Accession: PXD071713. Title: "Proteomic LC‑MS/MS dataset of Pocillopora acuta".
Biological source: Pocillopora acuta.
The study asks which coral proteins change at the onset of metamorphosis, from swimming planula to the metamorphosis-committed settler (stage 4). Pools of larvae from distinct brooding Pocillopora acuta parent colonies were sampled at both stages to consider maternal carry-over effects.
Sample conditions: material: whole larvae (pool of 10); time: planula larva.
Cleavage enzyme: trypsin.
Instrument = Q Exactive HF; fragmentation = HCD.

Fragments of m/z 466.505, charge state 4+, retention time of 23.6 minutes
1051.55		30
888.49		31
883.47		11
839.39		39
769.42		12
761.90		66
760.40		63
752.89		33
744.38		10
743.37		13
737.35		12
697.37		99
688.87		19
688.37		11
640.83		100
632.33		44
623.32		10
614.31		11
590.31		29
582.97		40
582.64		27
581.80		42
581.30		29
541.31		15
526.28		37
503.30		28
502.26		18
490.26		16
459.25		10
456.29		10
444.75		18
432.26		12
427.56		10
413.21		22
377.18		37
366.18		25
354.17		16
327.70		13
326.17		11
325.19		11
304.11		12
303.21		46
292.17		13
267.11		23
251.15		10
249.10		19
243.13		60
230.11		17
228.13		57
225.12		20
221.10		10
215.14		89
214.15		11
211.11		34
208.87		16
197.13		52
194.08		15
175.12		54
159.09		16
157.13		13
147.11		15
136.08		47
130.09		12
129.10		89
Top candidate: VQLELTQYKQEAEKR
Estimated confidence: near certain, 99%
Formula: C81H135N23O27
Theoretical neutral mass: 1861.9898 Da
Measured neutral mass: 1861.991 Da
Residues whose order the peaks leave open: V1-Q2
Ion assignments:
136.08  imm(Y)
175.12  y1
197.13  internal LT-H2O
211.11  b2-NH3
215.14  internal LT
225.12  internal LE-H2O
228.13  b2
230.11  internal TQ
243.13  internal LE
292.17  internal YK
303.21  y2
427.56  y10(3+)
432.26  y3
444.75  y7(2+)
503.30  y4
526.28  y8(2+)
581.30  y9-H2O(2+)
581.80  y9-NH3(2+)
590.31  y9(2+)
632.33  y5
640.83  y10(2+)
688.37  y11-H2O(2+)
688.87  y11-NH3(2+)
697.37  y11(2+)
743.37  y6-NH3
752.89  y12-H2O(2+)
760.40  y6
761.90  y12(2+)
888.49  y7
1051.55  y8